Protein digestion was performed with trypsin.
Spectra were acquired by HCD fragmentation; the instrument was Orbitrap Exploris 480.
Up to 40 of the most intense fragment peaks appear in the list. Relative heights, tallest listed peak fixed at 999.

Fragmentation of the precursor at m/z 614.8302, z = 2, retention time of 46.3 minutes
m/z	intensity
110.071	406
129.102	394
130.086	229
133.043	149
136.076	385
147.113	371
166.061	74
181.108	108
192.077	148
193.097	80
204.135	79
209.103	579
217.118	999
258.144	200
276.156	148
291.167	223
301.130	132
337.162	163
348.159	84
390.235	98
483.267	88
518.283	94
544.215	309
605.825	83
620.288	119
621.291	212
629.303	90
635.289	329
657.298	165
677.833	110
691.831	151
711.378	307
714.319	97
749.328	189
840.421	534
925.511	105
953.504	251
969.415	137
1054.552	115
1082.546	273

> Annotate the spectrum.
129.102 = y1-18 | 130.086 = y1-17 | 147.113 = y1 | 258.144 = y2-18 | 276.156 = y2 | 483.267 = b4 | 518.283 = y4 | 605.825 = precursor-18^2+ | 711.378 = b6 | 840.421 = b7 | 925.511 = a8 | 953.504 = b8 | 1054.552 = a9 | 1082.546 = b9

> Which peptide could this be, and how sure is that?
- RTPQLDELEK: 0.99
Looks chimeric with: HYGEGIGC[Carbamidomethyl]GYEDDVSGK [z=3] - 204.135 = y2 | 291.167 = y3 | 301.130 = b2 | 390.235 = y4 | 544.215 = b5 | 620.288 = y6 | 657.298 = b6 | 714.319 = b7 | 749.328 = y7 | 969.415 = y9